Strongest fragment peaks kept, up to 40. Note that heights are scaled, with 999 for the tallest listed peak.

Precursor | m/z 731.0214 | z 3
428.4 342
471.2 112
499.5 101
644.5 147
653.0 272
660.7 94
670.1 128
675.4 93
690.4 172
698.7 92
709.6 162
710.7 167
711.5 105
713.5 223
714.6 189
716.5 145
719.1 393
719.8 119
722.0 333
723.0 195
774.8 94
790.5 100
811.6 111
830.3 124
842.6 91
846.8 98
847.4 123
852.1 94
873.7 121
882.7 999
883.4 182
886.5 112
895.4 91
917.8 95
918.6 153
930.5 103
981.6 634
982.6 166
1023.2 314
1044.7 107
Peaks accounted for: 428.4 [y(4)+], 471.2 [b(4)+], 499.5 [y(5)+], 644.5 [b(12)-H2O++], 675.4 [y(12)++], 710.7 [y(13)++ or b(13)++], 790.5 [b(14)++], 811.6 [y(15)++], 842.6 [b(8)+], 846.8 [b(15)++], 882.7 [b(16)++], 886.5 [y(8)+], 917.8 [y(17)++], 1023.2 [b(19)++]
Hits: {"DQNIVSNASC[Propionamide]TTNC[Carbamidomethyl]LAPLAK": "35%", "other": "65%"}

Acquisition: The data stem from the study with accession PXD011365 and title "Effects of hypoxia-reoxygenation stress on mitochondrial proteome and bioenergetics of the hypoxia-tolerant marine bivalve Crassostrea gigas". The sample comes from Magallana gigas. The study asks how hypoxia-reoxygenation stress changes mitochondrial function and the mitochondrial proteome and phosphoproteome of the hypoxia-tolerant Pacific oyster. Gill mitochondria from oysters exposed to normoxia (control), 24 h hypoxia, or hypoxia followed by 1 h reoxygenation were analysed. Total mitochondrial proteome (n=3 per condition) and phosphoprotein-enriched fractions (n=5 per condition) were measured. Gill mitochondria isolated; total proteins separated by 1D PAGE and in-gel trypsin digested (LTQ Orbitrap Classic), or phosphoproteins enriched with Pro-Q Diamond, short 1D PAGE cleanup, in-gel digestion, StageTips; C18 nanoLC, data-dependent CID MS/MS on LTQ Orbitrap Velos. Sample details: material: gill mitochondria; extract: phosphoprotein-enriched mitochondrial proteins. Proteolysis was carried out with trypsin. The experiment used CID for fragmentation. Expect fragment mass errors of up to 0.5 m/z.